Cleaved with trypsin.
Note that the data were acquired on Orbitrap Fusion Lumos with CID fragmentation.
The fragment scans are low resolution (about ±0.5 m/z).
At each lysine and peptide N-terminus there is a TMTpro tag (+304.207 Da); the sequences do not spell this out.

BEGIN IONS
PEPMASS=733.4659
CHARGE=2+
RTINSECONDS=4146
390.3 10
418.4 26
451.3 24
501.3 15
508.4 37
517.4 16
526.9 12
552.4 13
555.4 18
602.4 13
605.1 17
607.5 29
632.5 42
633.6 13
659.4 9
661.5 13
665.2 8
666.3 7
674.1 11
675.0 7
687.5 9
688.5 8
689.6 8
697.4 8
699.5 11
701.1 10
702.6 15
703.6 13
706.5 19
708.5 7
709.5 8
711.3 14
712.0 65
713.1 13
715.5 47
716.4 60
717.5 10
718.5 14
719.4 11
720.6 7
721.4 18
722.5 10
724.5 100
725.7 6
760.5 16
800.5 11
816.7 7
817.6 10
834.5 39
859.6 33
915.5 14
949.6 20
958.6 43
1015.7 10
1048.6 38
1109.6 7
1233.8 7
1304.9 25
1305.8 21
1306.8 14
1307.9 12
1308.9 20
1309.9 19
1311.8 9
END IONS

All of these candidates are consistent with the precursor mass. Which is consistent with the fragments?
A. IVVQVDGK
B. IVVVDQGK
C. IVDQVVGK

C fits best. Match counts for b and y ions: 9 for A, 9 for B and 14 for C.

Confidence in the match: almost certain, 99%
Peak annotations:
m/z 724.5: prec-H2O++
m/z 958.6: b6
m/z 632.5: b3
m/z 834.5: y5
m/z 1048.6: y7
m/z 508.4: y2
m/z 859.6: b5
m/z 607.5: y3
m/z 418.4: b1
m/z 451.3: y1
m/z 949.6: y6
m/z 706.5: y4
m/z 760.5: b4
m/z 517.4: b2
m/z 633.6: b3 iso1
m/z 1015.7: b7
m/z 817.6: y5-NH3
m/z 390.3: a1